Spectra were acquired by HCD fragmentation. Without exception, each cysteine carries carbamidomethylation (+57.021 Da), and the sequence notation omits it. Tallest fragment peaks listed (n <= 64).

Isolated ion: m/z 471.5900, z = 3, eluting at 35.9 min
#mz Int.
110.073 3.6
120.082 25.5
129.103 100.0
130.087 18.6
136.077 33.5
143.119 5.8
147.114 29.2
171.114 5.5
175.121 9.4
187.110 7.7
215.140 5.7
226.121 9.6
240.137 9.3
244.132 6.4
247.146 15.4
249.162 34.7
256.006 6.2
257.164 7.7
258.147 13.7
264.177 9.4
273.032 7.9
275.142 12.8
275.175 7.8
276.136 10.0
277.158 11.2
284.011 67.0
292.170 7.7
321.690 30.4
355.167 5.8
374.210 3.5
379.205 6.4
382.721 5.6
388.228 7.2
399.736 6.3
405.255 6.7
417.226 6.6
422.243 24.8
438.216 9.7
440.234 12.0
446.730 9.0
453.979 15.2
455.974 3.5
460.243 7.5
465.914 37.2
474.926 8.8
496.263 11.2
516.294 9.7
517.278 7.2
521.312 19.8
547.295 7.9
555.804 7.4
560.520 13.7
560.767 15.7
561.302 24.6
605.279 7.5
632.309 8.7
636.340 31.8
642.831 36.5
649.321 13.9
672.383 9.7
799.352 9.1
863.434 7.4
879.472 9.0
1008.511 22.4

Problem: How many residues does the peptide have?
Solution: The peptide has 11 residues.

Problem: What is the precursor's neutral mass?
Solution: Evaluating 3 × (m/z − 1.00728) gives 1411.748 Da.

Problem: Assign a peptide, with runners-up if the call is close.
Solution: KYIEDKDVFQK
Match confidence: 99%

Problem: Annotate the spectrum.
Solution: 120.082 (Imm-F), 129.103 (y1-H2O), 130.087 (y1-NH3), 136.077 (Imm-Y), 147.114 (y1), 244.132 (internal DK), 247.146 (internal VF), 249.162 (internal YI-CO), 257.164 (y2-H2O), 258.147 (y2-NH3), 264.177 (a2), 275.142 (b2-NH3), 275.175 (y2), 276.136 (internal FQ), 277.158 (internal YI), 292.170 (b2), 374.210 (y6-NH3 2+), 382.721 (y6 2+), 388.228 (b3-NH3), 405.255 (b3), 422.243 (y3), 438.216 (b7-NH3 2+), 440.234 (y7 2+), 446.730 (b7 2+), 465.914 (p-NH3 3+), 496.263 (b8 2+), 516.294 (b4-H2O), 517.278 (b4-NH3), 521.312 (y4), 561.302 (y9 2+), 632.309 (b5-NH3), 636.340 (y5), 642.831 (y10 2+), 649.321 (b5), 879.472 (y7), 1008.511 (y8)

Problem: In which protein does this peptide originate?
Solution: Cullin-1 (CUL1, Q13616), residues 454 to 464.

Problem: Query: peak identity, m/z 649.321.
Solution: Ion b5 is the peak at m/z 649.321: the first 5 residues (KYIED), charge 1+.

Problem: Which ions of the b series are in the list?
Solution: b2, b3, b5, b7 and b8.

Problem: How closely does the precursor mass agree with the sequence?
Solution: By calculation the m/z is 471.5855, which means an error of +9.5 ppm.